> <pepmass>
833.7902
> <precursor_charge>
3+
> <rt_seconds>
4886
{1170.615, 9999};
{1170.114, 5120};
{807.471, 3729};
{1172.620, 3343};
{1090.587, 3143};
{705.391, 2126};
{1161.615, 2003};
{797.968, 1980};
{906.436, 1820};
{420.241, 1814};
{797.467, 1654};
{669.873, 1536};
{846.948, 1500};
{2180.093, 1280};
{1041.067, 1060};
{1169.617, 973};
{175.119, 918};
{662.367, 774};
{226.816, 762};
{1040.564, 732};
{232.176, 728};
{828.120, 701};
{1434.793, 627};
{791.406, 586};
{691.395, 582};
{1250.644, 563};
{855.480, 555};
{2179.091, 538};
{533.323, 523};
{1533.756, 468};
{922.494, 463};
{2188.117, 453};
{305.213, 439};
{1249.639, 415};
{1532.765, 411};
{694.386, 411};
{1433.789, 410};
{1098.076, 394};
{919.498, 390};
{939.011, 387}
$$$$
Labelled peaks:
- 175.12: y1 +R
- 694.39: y6
- 807.47: y7 +L
- 922.49: y8 +D
- 1090.59: y10 +PA
- 1161.62: y11 +A
- 797.47: y12^2 +K[TMTpro]
- 919.50: y14^2 +ED
- 1040.56: y16^2 +IE
- 420.24: b1 +[TMTpro]-D
- 533.32: b2 +I
- 662.37: b3 +E
- 791.41: b4 +E
- 906.44: b5 +D
- 669.87: b6^2 +K[TMTpro]
- 705.39: b7^2 +A
- 846.95: b10^2 +PAD
- 939.01: b12^2 +LA
- 1098.08: b15-17^2
- 828.12: prec-17^3
- 305.21: cleaved tag
- 797.97: y12^2 isotope
- 1041.07: y16^2 isotope
Interpretation: [TMTpro]-DIEEDK[TMTpro]APADLASTFLR [high, 99%]
Formula: C98[13C]14H181N23[15N]4O36 | Mass error: -1.0 ppm | Matched intensity: 52% | Order not fixed by the main ion series: P8-A9, S13-L16

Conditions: The digest was prepared with trypsin. Source instrument: Orbitrap Fusion Lumos.